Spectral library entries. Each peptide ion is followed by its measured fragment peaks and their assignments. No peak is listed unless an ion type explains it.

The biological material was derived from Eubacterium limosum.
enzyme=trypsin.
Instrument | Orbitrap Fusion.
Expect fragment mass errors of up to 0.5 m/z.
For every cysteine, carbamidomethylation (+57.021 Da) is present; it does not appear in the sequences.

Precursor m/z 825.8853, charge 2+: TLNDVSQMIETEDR
```
444.31 0.09 (b4)
520.31 0.32 (y4)
525.31 0.12 (b5-18)
543.28 0.17 (b5)
631.28 0.11 (y5-18)
649.30 0.46 (y5)
650.21 0.08 (y5 iso1)
719.04 0.33 (y12(2+))
758.43 0.11 (b7)
762.41 0.26 (y6)
763.46 0.10 (y6 iso1)
816.69 0.29 (parent-18(2+))
872.48 0.09 (b8-17)
889.55 0.09 (b8)
893.47 0.36 (y7)
984.59 0.08 (b9-18)
985.55 0.10 (b9-17)
1002.49 0.28 (b9)
1021.49 0.14 (y8)
1108.59 1.00 (y9)
1109.58 0.39 (y9 iso1)
1131.64 0.18 (b10)
1207.65 0.12 (y10)
1436.73 0.16 (y12)
```
Match confidence: 0.99

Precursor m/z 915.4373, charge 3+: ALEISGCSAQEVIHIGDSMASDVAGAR
```
675.37 0.18 (y7)
694.06 0.16 (y14(2+))
746.39 0.24 (y8)
799.79 0.16 (y16(2+))
991.10 0.14 (b19-18(2+))
1035.65 0.22 (b20(2+))
1079.44 0.20 (y11)
1087.68 0.18 (y21(2+))
1116.22 0.82 (y22(2+))
1136.49 0.21 (y12)
1159.79 1.00 (y23(2+))
1216.38 0.46 (y24(2+))
1221.59 0.19 (b24(2+))
1285.75 0.28 (b26(2+))
```
Match confidence: 0.99